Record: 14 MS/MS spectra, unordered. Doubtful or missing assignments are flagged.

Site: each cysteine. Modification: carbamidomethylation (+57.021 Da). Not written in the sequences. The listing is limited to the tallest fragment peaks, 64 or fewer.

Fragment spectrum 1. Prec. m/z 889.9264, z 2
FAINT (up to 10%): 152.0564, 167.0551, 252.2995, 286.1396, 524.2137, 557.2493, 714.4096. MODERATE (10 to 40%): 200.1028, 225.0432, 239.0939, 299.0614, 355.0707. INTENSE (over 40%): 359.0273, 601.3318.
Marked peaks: y5+ 601.3318, y6+ +L 714.4096, b3+ +AAG 200.1028, b6+ +LDE 557.2493, int. GLD 286.1396
Candidates: {"AAGLDEEESYLPQTQK": "90%"}
Bonds covered: 4 of 15
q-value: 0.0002

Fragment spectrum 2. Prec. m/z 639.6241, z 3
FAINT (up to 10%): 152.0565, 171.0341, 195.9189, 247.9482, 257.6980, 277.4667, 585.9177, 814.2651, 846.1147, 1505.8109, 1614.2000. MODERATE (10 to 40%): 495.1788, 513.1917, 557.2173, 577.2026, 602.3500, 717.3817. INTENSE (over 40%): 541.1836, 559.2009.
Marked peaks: y6+ 602.3500, y7+ +D 717.3817
Candidates: {"ADIEVSCFDYDGIDAVK": "60%", "anything else": "40%"}

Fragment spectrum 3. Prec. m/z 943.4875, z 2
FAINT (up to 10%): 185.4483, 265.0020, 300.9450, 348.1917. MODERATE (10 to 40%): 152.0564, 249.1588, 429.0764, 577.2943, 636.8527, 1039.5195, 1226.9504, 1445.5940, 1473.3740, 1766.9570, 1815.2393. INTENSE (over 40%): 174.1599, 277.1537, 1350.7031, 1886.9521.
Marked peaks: y5+ 577.2943, y9+ 1039.5195, y12+ +PTL 1350.7031, b2+ +YI 277.1537, b3+ +A 348.1917, a2+ 249.1588
Candidates: {"YIASTPTLPLDHPGEFK": "90%"}
Bonds covered: 5 of 16
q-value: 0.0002

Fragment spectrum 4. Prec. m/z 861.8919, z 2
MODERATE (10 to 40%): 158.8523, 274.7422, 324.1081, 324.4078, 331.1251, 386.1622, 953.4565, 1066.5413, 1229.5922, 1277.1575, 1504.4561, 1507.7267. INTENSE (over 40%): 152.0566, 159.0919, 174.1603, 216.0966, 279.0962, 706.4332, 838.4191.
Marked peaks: y6+ 838.4191, y7+ +D 953.4565, y8+ +I 1066.5413, y9+ +Y 1229.5922, b2+ +NT 216.0966, b3+ +D 331.1251, W immonium 159.0919
Candidates: {"NTDYYIDSYLWNR": "99%"}
Bonds covered: 6 of 12
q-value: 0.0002

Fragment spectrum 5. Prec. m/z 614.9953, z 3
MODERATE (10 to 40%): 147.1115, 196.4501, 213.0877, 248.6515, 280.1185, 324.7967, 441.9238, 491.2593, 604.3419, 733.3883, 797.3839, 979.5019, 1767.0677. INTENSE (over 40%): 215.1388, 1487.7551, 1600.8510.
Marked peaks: y4+ 491.2593, y5+ +L 604.3419, y6+ +E 733.3883, y12+ 1487.7551, y13+ +I 1600.8510, b8-H2O+ 979.5019, a2+ 215.1388, int. PD 213.0877
Candidates: {"EIISRWPDLELSQTR": "90%"}
Bonds covered: 5 of 14
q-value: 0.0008

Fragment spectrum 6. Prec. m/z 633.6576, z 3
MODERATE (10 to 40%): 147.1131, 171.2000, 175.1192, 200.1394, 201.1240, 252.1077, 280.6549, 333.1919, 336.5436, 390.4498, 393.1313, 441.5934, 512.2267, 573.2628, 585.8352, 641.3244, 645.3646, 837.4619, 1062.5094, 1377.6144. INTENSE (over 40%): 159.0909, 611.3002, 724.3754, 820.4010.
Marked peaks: y1+ +K 147.1131, y2+ +W 333.1919, y6+ 820.4010, y8+ +NQ 1062.5094, b2+ +NH 252.1077, b4+ +PY 512.2267, b5+ +V 611.3002, b6+ +L 724.3754, b7+ +I 837.4619, y4-NH3+ 573.2628, W immonium 159.0909
Candidates: {"NHPYVLINQMVQEWK": "99%"}
Bonds covered: 8 of 14
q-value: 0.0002

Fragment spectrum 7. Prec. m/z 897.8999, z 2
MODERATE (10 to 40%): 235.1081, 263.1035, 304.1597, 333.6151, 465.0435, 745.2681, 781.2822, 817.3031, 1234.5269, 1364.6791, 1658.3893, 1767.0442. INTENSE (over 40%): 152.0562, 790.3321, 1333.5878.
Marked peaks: y2+ +ER 304.1597, y10+ 1234.5269, y11+ +V 1333.5878, b2+ +DF 263.1035, a2+ 235.1081
Candidates: {"DFAQVYDAYAAFEER": "90%"}
Bonds covered: 4 of 14
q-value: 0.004

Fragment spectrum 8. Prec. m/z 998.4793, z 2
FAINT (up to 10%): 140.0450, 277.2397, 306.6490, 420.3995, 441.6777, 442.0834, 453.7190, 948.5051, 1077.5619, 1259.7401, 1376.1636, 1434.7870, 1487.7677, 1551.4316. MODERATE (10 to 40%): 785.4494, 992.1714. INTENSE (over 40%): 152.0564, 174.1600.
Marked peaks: y7+ 785.4494, y8+ +Y 948.5051, y9+ +E 1077.5619
Candidates: {"SEADASSSAIEYPAIDTIR": "60%", "anything else": "40%"}

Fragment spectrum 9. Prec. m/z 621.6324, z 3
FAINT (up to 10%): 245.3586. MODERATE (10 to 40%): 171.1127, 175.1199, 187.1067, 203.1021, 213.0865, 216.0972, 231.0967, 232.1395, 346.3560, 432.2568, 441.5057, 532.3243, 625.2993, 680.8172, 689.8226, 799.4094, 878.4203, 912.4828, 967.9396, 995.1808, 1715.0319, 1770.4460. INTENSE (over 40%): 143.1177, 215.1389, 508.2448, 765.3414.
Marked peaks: y1+ +R 175.1199, y2+ +G 232.1395, y6+ 765.3414, y7+ +I 878.4203, y8++ +H 508.2448, y10++ +YA 625.2993, y11++ +E 689.8226, b2+ +GL 171.1127, y11-H2O++ 680.8172, a2+ 143.1177, int. LT 215.1389, int. TN 216.0972
Candidates: {"GLTNVEYAHICELMGR": "99%"}
Bonds covered: 8 of 15
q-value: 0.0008

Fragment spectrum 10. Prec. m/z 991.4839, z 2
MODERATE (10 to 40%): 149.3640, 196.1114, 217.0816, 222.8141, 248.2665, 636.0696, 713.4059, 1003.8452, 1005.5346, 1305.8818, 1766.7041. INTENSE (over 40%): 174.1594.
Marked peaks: y7+ 713.4059, y9+ +EY 1005.5346, b2+ +SE 217.0816
Candidates: {"SEVDTSSSAIEYPAVDAIK": "60%", "anything else": "40%"}

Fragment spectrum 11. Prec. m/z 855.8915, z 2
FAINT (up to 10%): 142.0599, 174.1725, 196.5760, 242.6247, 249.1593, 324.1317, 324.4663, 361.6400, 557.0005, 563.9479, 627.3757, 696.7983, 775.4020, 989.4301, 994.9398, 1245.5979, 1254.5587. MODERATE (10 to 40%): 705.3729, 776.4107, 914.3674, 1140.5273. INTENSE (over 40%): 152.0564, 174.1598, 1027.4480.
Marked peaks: y7+ 914.3674, y8+ +I 1027.4480, y9+ +I 1140.5273, y10+ +N 1254.5587
Candidates: {"LNNDNIIFDTDTCR": "90%"}
Bonds covered: 4 of 13
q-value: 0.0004

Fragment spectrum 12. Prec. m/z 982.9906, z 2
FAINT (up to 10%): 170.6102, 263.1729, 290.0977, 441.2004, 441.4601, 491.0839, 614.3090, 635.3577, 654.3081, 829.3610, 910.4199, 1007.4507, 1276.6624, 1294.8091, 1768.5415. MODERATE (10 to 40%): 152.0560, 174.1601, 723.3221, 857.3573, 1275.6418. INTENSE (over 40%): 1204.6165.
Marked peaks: y5+ 723.3221, y10+ 1204.6165, y11+ +A 1275.6418, b3+ +SDS 290.0977
Candidates: {"SDSVSTLAPSLALPQYCR": "60%", "anything else": "40%"}

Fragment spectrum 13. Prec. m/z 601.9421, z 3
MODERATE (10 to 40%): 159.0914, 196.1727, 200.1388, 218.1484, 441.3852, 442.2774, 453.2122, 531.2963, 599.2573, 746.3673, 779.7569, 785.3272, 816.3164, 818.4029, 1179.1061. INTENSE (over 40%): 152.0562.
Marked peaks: y2+ +AK 218.1484, y7+ 746.3673, b5+ 599.2573, b6+ +W 785.3272, y2-H2O+ 200.1388, W immonium 159.0914
Candidates: {"NAHFEWCLGNVEEAK": "90%"}
Bonds covered: 4 of 14
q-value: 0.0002

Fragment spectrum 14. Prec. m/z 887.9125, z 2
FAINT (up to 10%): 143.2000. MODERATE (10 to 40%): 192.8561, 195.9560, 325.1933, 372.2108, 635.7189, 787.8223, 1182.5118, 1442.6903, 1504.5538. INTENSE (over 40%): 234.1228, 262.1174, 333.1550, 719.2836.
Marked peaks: y10+ 1182.5118, y12+ +FI 1442.6903, b2+ +NF 262.1174, b3+ +A 333.1550, a2+ 234.1228
Candidates: {"NFAFIVFEEEESADK": "60%", "anything else": "40%"}

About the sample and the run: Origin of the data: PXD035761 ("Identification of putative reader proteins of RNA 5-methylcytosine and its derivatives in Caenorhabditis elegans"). The origin of the sample is Caenorhabditis elegans. RNA pulldown study to find proteins that read 5-methylcytosine (m5C) and its oxidised derivatives (hm5C, hm5Cm, f5C) in C. elegans. Biotinylated RNA baits carrying modified cytosines in single-strand, double-strand and loop contexts were incubated with whole-worm lysates from gravid adults, with beads-only and unmodified-C baits as controls, in biological triplicate. Protein cleavage by trypsin. The data come from Q Exactive. These are deconvoluted peaks, so an ion of higher charge, the precursor included, can appear at its 1+ m/z.